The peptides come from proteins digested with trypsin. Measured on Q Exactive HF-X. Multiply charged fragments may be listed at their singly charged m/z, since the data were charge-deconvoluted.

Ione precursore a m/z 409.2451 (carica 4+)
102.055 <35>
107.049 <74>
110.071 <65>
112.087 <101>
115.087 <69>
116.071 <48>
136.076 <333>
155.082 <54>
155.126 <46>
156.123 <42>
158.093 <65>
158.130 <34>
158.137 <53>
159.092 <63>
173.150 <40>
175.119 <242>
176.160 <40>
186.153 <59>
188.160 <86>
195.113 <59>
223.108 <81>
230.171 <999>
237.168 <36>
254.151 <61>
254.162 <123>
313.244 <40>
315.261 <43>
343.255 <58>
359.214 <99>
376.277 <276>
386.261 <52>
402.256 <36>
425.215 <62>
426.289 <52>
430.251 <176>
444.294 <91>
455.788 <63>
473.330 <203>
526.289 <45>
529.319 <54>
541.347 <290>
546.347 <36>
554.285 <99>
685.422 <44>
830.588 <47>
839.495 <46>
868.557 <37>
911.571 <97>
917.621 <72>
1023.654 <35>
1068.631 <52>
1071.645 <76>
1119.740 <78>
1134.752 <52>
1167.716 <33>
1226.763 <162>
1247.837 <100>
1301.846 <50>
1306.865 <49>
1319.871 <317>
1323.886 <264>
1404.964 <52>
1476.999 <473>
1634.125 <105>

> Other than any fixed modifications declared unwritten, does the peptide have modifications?
Yes. To report: a TMT 6/10/11-plex tag on K7 and a TMT 6/10/11-plex tag on K9.

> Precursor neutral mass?
The expression (m/z − 1.00728) × 4 evaluates to 1632.951 Da.

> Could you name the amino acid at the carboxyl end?
Lysine, K.

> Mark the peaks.
* 376.277 = y1
* 473.330 = y2
* 237.168 = y2++
* 830.588 = y3
* 917.621 = y4
* 254.162 = b2
* 554.285 = b4
* 526.289 = a4
* 112.087 = R-NH3 immonium
* 136.076 = Y immonium
* 159.092 = W immonium
* 230.171 = whole tag

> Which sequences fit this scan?
RPWNYSK(+229.16)PK(+229.16) (99%)

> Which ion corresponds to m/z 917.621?
The peak at m/z 917.621 is y4: the last 4 residues (SKPK), charge 1+.

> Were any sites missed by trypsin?
No, none.

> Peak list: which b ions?
b2 and b4.